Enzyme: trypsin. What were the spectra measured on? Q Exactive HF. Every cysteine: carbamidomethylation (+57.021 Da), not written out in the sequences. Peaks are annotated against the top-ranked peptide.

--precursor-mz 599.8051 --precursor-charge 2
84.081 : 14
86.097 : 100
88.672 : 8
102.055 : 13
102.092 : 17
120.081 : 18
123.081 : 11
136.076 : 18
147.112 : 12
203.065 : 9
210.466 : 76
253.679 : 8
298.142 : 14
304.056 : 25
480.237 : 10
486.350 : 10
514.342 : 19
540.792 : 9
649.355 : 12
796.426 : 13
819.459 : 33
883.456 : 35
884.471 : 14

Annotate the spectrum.
y1 147.112
y5 649.355
y6 796.426
y7 883.456
b2 203.065
y7-CH4SO 819.459
b3-H2O 298.142
imm(K-NH3) 84.081
imm(L/I) 86.097
imm(E) 102.055
imm(F) 120.081

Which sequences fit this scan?
* DSISFLEM(+15.99)LK (confidence 99%)